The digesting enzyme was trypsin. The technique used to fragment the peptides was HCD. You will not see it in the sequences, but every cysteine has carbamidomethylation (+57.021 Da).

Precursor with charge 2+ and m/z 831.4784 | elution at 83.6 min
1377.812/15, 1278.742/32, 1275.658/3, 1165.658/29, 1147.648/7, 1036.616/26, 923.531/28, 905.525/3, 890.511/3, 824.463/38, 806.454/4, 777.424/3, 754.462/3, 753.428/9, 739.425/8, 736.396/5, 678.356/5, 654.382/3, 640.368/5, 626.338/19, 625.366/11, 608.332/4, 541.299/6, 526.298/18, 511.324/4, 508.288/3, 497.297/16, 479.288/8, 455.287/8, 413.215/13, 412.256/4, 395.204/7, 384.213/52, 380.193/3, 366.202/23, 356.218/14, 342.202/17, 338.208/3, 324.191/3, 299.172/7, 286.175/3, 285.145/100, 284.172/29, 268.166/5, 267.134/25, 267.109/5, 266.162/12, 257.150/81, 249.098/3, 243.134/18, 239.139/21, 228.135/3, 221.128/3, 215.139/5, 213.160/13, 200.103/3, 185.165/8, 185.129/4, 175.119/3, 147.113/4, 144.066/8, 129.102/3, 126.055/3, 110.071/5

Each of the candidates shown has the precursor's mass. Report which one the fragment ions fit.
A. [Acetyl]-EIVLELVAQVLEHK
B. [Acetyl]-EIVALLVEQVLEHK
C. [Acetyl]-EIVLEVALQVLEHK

A, sequence [Acetyl]-EIVLELVAQVLEHK. The b and y ion matches total 17 for A, 10 for B and 14 for C.

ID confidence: 99%
Assigned peaks: 147.113 [y1]; 284.172 [y2]; 413.215 [y3]; 526.298 [y4]; 625.366 [y5]; 753.428 [y6]; 824.463 [y7]; 923.531 [y8]; 1036.616 [y9]; 1165.658 [y10]; 1278.742 [y11]; 1377.812 [y12]; 285.145 [b2]; 384.213 [b3]; 497.297 [b4]; 626.338 [b5]; 739.425 [b6]; 129.102 [y1-18]; 266.162 [y2-18]; 395.204 [y3-18]; 508.288 [y4-18]; 736.396 [y6-17]; 806.454 [y7-18]; 905.525 [y8-18]; 1147.648 [y10-18]; 267.134 [b2-18]; 366.202 [b3-18]; 479.288 [b4-18]; 608.332 [b5-18]; 144.066 [a1]; 257.150 [a2]; 356.218 [a3]; 185.165 [int. IV-28]; 200.103 [int. AQ]; 213.160 [int. IV]; 215.139 [int. LE-28]; 228.135 [int. QV]; 243.134 [int. LE]; 249.098 [int. EH-18]; 267.109 [int. EH]; 299.172 [int. VAQ]; 324.191 [int. VLE-18]; 342.202 [int. VLE]; 380.193 [int. LEH]; 412.256 [int. LVAQ]; 455.287 [int. IVLE]; 110.071 [imm H]